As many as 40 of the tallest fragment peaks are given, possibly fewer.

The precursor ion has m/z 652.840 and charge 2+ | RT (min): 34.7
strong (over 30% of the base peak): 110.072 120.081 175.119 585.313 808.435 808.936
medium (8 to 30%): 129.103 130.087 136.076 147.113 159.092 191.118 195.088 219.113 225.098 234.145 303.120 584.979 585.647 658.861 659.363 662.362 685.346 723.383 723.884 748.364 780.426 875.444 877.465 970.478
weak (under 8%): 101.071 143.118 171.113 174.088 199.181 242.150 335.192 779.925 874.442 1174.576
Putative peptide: RFAFYLGDTSK, fairly confident
Molecular formula: C61H89N15O17 | Monoisotopic mass: 1303.6561 Da | Protein match: Saccharopepsin (PEP4, P07267) | Observed mass: 1303.665 Da | Stretches of unproven order: R1-Y5, L6-D8
Annotation: y1 147.113; y2 234.145; y3 335.192; b5 685.346; b8 970.478; y1-H2O 129.103; y1-NH3 130.087; b6-H2O 780.426; imm. F 120.081; imm. Y 136.076

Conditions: The sample: material: painting ground layer (canvas). Proteins were digested with trypsin. Recorded with HCD fragmentation (instrument: Q Exactive HF).